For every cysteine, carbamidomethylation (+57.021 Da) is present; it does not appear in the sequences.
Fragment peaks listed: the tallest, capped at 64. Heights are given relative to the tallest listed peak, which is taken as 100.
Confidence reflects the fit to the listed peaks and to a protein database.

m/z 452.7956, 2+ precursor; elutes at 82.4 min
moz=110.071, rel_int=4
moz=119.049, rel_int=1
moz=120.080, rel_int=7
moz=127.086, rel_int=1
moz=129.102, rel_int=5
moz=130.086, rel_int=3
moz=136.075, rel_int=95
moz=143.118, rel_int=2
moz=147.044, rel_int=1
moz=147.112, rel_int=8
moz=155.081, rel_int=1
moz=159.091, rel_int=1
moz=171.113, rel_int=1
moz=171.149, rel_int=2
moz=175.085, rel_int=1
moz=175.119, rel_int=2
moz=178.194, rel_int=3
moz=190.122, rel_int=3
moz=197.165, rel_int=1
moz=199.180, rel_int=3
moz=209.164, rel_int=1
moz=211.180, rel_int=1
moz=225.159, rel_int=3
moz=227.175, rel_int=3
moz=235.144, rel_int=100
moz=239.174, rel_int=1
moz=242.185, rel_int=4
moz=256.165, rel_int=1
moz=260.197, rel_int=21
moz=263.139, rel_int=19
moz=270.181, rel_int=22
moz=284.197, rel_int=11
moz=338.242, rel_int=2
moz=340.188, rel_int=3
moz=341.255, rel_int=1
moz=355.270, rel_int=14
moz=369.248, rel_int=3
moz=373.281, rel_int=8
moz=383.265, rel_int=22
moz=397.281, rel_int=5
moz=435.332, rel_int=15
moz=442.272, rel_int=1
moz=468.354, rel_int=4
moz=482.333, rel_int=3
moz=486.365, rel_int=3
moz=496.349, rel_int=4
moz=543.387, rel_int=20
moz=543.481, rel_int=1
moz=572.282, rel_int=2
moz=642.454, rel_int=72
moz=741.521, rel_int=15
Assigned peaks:
- y1, 147.112
- y2, 260.197
- y3, 373.281
- y4, 486.365
- y5, 543.387
- y6, 642.454
- y7, 741.521
- b2, 263.139
- y1-H2O, 129.102
- y1-NH3, 130.086
- y2-H2O, 242.185
- y3-H2O, 355.270
- y4-H2O, 468.354
- a2, 235.144
- internal GL-CO, 143.118
- internal GL, 171.113
- internal LI-CO, 199.180
- internal LI, 227.175
- internal VVG, 256.165
- internal VGL, 270.181
- internal GLI, 284.197
- internal VVGL, 369.248
- internal VGLI, 383.265
- internal GLII, 397.281
- immonium Y, 136.075
Interpretation: YVVGLIIK (high)
Mods: none
Elemental formula: C45H77N9O10
Precursor mass error: -3.0 ppm
Bond coverage: 7 of 7
Protein: Exportin-1 (XPO1, O14980)
Organism: Homo sapiens
Observed mass: 903.577 Da

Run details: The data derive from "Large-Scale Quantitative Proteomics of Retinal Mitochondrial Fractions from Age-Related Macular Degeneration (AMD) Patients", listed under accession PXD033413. Biological source: Homo sapiens. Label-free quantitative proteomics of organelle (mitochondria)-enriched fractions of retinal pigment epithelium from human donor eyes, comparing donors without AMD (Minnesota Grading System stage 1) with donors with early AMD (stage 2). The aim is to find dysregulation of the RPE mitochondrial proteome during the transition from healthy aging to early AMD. Digestion: trypsin. Instrument of acquisition: Orbitrap Fusion Lumos.